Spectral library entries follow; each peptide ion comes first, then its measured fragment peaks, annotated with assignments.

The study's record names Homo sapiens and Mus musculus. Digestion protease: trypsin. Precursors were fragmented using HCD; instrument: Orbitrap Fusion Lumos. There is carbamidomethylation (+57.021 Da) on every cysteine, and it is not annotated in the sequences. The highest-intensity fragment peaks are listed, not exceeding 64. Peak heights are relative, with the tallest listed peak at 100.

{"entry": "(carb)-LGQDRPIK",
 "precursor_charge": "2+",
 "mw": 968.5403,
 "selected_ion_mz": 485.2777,
 "mzs": [147.113, 157.097, 171.113, 178.280, 183.149, 189.087, 198.088, 214.119, 231.145, 260.197, 281.125, 299.135, 299.172, 301.115, 325.151, 334.180, 351.219, 357.250, 369.717, 370.209, 376.725, 378.722, 386.738, 398.720, 407.233, 414.198, 422.256, 454.769, 455.262, 457.216, 463.775, 468.251, 473.761, 476.271, 476.764, 500.283, 513.351, 534.252, 570.299, 577.309, 587.098, 596.279, 611.352, 613.305, 628.377, 639.358, 667.352, 685.363, 690.392, 693.330, 694.281, 739.410, 752.440, 756.436, 761.426, 765.318, 778.420, 780.436, 795.446, 796.432, 806.415, 813.457, 823.441, 824.432],
 "intensities": [17, 9, 3, 3, 2, 2, 2, 5, 2, 2, 2, 3, 2, 2, 2, 2, 2, 6, 2, 4, 5, 9, 1, 2, 26, 4, 4, 2, 8, 4, 100, 2, 12, 2, 35, 2, 17, 2, 3, 3, 2, 5, 2, 6, 19, 3, 5, 6, 4, 2, 3, 3, 4, 13, 2, 2, 7, 11, 11, 11, 7, 89, 10, 2],
 "annotation": ["y(1)", "b(1)", "", "", "", "", "", "b(2)", "", "y(2)", "", "", "", "internal GQD", "b(3)-NH3", "", "", "y(3)", "y(6)-H2O 2+", "y(6)-NH3 2+", "", "y(6) 2+", "", "y(7)-NH3 2+", "y(7) 2+", "", "", "", "", "internal GQDR", "", "", "", "prec-H2O 2+", "prec-NH3 2+", "", "y(4)", "", "", "", "", "b(5)-NH3", "y(5)-NH3", "b(5)", "y(5)", "", "", "", "", "b(6)-NH3", "", "y(6)-NH3", "", "y(6)", "", "", "", "", "y(7)-H2O", "y(7)-NH3", "b(7)-NH3", "y(7)", "b(7)", ""]}
Certainty: good

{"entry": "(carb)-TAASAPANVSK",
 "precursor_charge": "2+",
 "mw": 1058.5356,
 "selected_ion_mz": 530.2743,
 "mzs": [142.123, 145.061, 145.097, 147.113, 170.093, 173.092, 178.281, 187.144, 197.128, 198.087, 215.139, 216.098, 218.150, 226.082, 234.145, 244.093, 244.165, 272.124, 283.141, 287.135, 308.177, 310.213, 329.182, 354.215, 356.157, 364.725, 373.730, 382.209, 417.246, 423.720, 427.193, 447.257, 459.354, 461.236, 467.916, 472.229, 480.765, 487.323, 488.308, 489.775, 489.936, 495.251, 498.778, 522.268, 524.271, 548.267, 576.263, 615.346, 672.860, 676.327, 686.383, 705.304, 716.320, 733.347, 737.379, 742.373, 742.875, 773.415, 834.348, 844.452, 846.430, 915.487, 947.477, 957.460],
 "intensities": [9, 5, 7, 16, 6, 13, 19, 47, 16, 67, 37, 23, 7, 8, 7, 10, 6, 7, 11, 22, 9, 10, 5, 7, 24, 12, 8, 9, 12, 7, 8, 6, 11, 7, 8, 6, 6, 6, 7, 6, 18, 6, 58, 6, 6, 18, 7, 92, 15, 11, 30, 13, 6, 100, 8, 9, 13, 75, 13, 32, 93, 16, 40, 6],
 "annotation": ["", "b(1)", "", "y(1)", "", "", "", "", "", "b(2)-H2O", "", "b(2)", "", "", "y(2)", "", "", "", "internal PAN", "b(3)", "y(6) 2+", "", "", "", "b(4)-H2O", "", "", "internal PANV", "", "", "b(5)-H2O", "y(4)", "", "", "", "", "", "", "", "", "", "", "", "", "", "", "", "y(6)", "", "", "y(7)", "", "", "", "", "", "", "y(8)", "", "y(9)", "", "y(10)", "", ""]}
Certainty: good

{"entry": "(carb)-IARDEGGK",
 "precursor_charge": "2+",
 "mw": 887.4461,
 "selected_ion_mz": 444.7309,
 "mzs": [147.113, 149.045, 157.097, 157.133, 167.055, 178.281, 186.124, 187.108, 191.049, 204.134, 223.064, 225.043, 244.129, 261.156, 324.987, 341.018, 342.997, 355.070, 359.028, 366.685, 372.188, 384.234, 390.198, 390.225, 402.270, 408.713, 408.741, 414.714, 414.741, 423.227, 427.277, 429.088, 435.725, 436.184, 436.216, 440.983, 456.256, 472.216, 482.236, 499.262, 505.226, 573.317, 585.298, 586.258, 600.308, 611.276, 628.303, 642.319, 644.301, 661.323, 668.298, 685.325, 697.324, 698.346, 699.341, 714.350, 715.337, 717.351, 725.319, 732.362, 742.346, 743.336, 759.372, 760.356],
 "intensities": [11, 18, 4, 1, 5, 5, 4, 1, 1, 8, 3, 4, 1, 14, 5, 45, 3, 4, 100, 2, 7, 3, 12, 1, 1, 1, 12, 1, 1, 32, 2, 12, 2, 2, 14, 2, 4, 1, 1, 18, 3, 2, 3, 2, 4, 2, 13, 2, 2, 3, 2, 10, 3, 2, 10, 11, 8, 4, 6, 17, 21, 4, 2, 8],
 "annotation": ["y(1)", "", "b(1)", "", "", "", "y(2)-H2O", "y(2)-NH3", "", "y(2)", "", "", "y(3)-NH3", "y(3)", "", "", "", "", "", "y(7) 2+", "y(4)-H2O", "b(3)", "y(4)", "", "", "", "", "", "", "", "", "", "prec-H2O 2+", "", "prec-NH3 2+", "", "", "internal ARDE", "b(4)-NH3", "b(4)", "y(5)", "", "", "", "a(5)", "b(5)-NH3", "b(5)", "", "y(6)-NH3", "y(6)", "b(6)-NH3", "b(6)", "", "", "", "y(7)-H2O", "y(7)-NH3", "", "b(7)-NH3", "y(7)", "b(7)", "", "", ""]}
Certainty: good